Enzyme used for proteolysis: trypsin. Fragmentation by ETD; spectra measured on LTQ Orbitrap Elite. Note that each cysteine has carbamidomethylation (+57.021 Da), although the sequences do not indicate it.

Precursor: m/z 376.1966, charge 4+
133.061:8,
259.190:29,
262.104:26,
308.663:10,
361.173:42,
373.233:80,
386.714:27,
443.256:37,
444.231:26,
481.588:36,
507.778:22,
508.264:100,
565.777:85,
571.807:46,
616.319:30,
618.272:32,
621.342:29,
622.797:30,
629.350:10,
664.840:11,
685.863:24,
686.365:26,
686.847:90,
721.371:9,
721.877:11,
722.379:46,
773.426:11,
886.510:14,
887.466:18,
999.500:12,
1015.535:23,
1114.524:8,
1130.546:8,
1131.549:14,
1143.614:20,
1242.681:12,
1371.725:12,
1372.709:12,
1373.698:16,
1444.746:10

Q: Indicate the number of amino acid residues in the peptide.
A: Residues: 12.

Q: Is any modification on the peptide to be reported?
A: Modifications to report: none.

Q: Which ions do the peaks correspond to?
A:
mz,ion
259.19,z2 +KK
373.23,z3 +N
616.32,z5 +QD
308.66,z5++
386.71,z6++ +R
443.26,z7++ +L
507.78,z8++ +E
571.81,z9++ +Q
621.34,z10++ +V
685.86,z11++ +E
133.06,c1 +D
262.10,c2 +E
361.17,c3 +V
618.27,c5 +QE
887.47,c7 +LR
444.23,c7++
508.26,c8++ +Q
1130.55,c9 +D
565.78,c9++
622.80,c10++ +N
686.85,c11++ +K
773.43,z6+H
886.51,z7+H
1143.61,z9+H
1242.68,z10+H
1371.73,z11+H
686.37,z11++ isotope

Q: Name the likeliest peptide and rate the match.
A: {"DEVQELRQDNKK": 0.99}

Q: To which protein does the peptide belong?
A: Rho guanine nucleotide exchange factor 7 (Arhgef7, Q9ES28), residues 815 to 826.